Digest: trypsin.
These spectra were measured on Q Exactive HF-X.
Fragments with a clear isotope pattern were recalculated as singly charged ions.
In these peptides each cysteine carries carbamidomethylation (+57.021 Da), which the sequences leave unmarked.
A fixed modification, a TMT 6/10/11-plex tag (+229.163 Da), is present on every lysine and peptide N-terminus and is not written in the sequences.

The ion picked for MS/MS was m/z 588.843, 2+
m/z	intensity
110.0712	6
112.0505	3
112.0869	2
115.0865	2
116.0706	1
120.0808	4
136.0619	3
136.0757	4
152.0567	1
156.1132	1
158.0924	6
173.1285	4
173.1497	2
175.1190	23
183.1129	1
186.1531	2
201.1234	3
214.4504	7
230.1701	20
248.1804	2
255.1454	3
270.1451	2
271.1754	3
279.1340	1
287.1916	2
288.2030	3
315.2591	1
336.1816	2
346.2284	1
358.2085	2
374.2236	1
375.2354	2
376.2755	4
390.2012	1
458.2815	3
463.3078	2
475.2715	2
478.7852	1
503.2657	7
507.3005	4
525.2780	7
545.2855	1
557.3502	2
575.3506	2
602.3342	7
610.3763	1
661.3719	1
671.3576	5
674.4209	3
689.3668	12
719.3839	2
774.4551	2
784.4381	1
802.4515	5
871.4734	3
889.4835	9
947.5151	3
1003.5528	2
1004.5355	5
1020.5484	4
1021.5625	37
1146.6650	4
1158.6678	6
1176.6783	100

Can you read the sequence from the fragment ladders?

With m/z 588.843 and charge 2+, the precursor has a neutral mass of 1175.671 Da.

y-ion series, C-terminus onward, starting at 19.018 (water plus a proton):
y1 175.1190: +156.1012 = R
y2 288.2030: +113.0840 = L/I
y3 375.2354: +87.0324 = S
y5 575.3506: +200.1152 = a gap that may be L/I + S, or T + V (this step gives no order)
y6 674.4209: +99.0703 = V
Remaining mass between the last y ion and MH+: 502.26 = a gap that may be C(+57.02) + L/I, or S + W, after taking off the terminal +229.16 (this step gives no order)

b series (read from the N-terminus; start 1.007, a proton):
b1 287.1916: +286.1843 = G with the terminal +229.16
b2 374.2236: +87.0320 = S
b3 503.2657: +129.0421 = E
b4 602.3342: +99.0685 = V
b5 689.3668: +87.0326 = S
b6 802.4515: +113.0847 = L/I
b7 889.4835: +87.0320 = S
From the last b ion up to MH+ less water: 269.18 = a gap that may be L/I + R (this step gives no order)

Matched to GSEVSLSLR, 1175.671 Da calc. The mass differences alone cannot distinguish L from I.

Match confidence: 99%
Explained peaks: imm. R-NH3 at 112.0869; y1-NH3 at 158.0924; y1 at 175.1190; intact tag at 230.1701; y2-NH3 at 271.1754; b1 at 287.1916; y2 at 288.2030; a2 at 346.2284; y3-NH3 at 358.2085; b2 at 374.2236; y3 at 375.2354; a3 at 475.2715; b3 at 503.2657; y5 at 575.3506; b4 at 602.3342; a5 at 661.3719; b5-H2O at 671.3576; y6 at 674.4209; b5 at 689.3668; a6 at 774.4551; b6-H2O at 784.4381; b6 at 802.4515; b7-H2O at 871.4734; b7 at 889.4835; precursor at 1176.6783